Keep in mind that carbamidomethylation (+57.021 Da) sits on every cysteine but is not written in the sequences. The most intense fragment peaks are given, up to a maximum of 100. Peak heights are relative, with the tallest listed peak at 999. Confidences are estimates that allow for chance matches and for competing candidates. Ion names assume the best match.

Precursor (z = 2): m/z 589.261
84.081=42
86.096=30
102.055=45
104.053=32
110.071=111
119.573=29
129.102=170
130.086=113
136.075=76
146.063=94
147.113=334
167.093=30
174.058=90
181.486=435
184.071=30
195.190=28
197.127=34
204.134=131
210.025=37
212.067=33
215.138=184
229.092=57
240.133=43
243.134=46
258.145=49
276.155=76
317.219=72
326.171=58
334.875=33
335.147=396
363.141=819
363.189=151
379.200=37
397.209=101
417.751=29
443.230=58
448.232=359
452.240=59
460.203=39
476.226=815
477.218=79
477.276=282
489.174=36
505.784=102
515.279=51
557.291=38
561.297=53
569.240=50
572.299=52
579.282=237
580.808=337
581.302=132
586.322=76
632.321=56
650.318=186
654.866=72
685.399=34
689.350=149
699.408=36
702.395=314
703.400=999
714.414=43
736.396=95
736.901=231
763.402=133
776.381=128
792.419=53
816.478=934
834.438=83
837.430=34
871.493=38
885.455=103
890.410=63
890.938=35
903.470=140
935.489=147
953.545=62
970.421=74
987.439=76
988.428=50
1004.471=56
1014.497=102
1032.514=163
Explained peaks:
Imm-K-17 84.081
Imm-L/I 86.096
Imm-E 102.055
Imm-M 104.053
y1-18 129.102
y1-17 130.086
a1 146.063
y1 147.113
b1 174.058
y2 204.134
y3 317.219
b4 489.174
y5 561.297
y6 632.321
y7 689.350
y8 776.381
y9 890.410
y10-17 987.439
y10 1004.471
Peptide: (ac)-MNNSGADEIGK, 0.90
Chemical formula: C46H76N14O20S
Calculated monoisotopic mass: 1176.5081 Da
Intensity explained: 15%
Backbone bonds with an ion: 9 of 10
Protein: DAZ-associated protein 1 (DAZAP1, Q96EP5)
Residues: 1-11
Species: Homo sapiens
Measured neutral mass: 1176.507 Da
Probable co-eluting peptide: EITALAPSTM(ox)K, charge 2, m/z 589.31; its peaks: b2 243.134, y5 579.282, y6 650.318, y7 763.402, y8 834.438, y9 935.489

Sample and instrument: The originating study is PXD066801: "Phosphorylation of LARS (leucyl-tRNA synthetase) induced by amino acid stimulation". The sample analysed here came from Homo sapiens. Experimental condition: strain: HEK293T; material: cells; genotype: overexpression of FLAG-tagged LARS; extract: anti-FLAG affinity purification, in-gel digest of LARS band. Peptides were produced with trypsin as the protease. The measurements were made on Orbitrap Eclipse.